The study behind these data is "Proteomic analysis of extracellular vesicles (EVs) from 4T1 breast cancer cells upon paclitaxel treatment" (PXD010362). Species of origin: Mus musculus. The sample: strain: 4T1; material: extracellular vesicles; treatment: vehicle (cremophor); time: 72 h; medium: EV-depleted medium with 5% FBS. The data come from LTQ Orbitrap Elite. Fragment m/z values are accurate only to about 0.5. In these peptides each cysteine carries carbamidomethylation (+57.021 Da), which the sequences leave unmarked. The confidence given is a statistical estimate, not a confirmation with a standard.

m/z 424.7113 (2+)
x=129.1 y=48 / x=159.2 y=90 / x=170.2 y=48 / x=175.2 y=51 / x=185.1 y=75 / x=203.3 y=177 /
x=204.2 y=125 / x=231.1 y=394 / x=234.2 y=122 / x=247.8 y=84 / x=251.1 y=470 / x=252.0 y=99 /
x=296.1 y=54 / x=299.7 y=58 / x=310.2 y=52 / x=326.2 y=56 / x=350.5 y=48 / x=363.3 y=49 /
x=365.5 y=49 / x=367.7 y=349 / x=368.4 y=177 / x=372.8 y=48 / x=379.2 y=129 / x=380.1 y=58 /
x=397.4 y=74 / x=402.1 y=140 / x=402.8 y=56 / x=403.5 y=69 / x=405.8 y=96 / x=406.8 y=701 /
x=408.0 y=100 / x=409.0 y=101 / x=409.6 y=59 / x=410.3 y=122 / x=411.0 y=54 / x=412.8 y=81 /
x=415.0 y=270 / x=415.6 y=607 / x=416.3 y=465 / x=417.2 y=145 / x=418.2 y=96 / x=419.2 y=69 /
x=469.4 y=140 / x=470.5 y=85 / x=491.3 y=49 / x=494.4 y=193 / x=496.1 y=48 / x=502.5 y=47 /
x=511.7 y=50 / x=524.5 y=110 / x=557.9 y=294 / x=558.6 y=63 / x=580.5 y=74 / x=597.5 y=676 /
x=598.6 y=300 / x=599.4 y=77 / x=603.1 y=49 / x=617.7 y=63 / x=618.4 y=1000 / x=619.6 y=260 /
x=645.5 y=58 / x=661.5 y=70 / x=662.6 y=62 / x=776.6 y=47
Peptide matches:
1. TEWLDGK [60%]
2. something unlisted [40%]
Marked peaks:
x=129.1 y=48 y1-H2O / x=159.2 y=90 imm W / x=170.2 y=48 ? / x=175.2 y=51 ? / x=185.1 y=75 ? / x=203.3 y=177 a2 /
x=204.2 y=125 ? / x=231.1 y=394 b2 / x=234.2 y=122 ? / x=247.8 y=84 ? / x=251.1 y=470 ? / x=252.0 y=99 ? /
x=296.1 y=54 ? / x=299.7 y=58 ? / x=310.2 y=52 ? / x=326.2 y=56 ? / x=350.5 y=48 ? / x=363.3 y=49 ? /
x=365.5 y=49 ? / x=367.7 y=349 ? / x=368.4 y=177 ? / x=372.8 y=48 ? / x=379.2 y=129 ? / x=380.1 y=58 ? /
x=397.4 y=74 ? / x=402.1 y=140 ? / x=402.8 y=56 ? / x=403.5 y=69 ? / x=405.8 y=96 ? / x=406.8 y=701 ? /
x=408.0 y=100 ? / x=409.0 y=101 ? / x=409.6 y=59 ? / x=410.3 y=122 ? / x=411.0 y=54 ? / x=412.8 y=81 ? /
x=415.0 y=270 ? / x=415.6 y=607 prec-H2O++ / x=416.3 y=465 ? / x=417.2 y=145 ? / x=418.2 y=96 ? / x=419.2 y=69 ? /
x=469.4 y=140 ? / x=470.5 y=85 ? / x=491.3 y=49 ? / x=494.4 y=193 ? / x=496.1 y=48 ? / x=502.5 y=47 ? /
x=511.7 y=50 ? / x=524.5 y=110 ? / x=557.9 y=294 ? / x=558.6 y=63 ? / x=580.5 y=74 ? / x=597.5 y=676 ? /
x=598.6 y=300 ? / x=599.4 y=77 ? / x=603.1 y=49 ? / x=617.7 y=63 ? / x=618.4 y=1000 y5 / x=619.6 y=260 y5 M+1 /
x=645.5 y=58 b5 / x=661.5 y=70 ? / x=662.6 y=62 ? / x=776.6 y=47 ?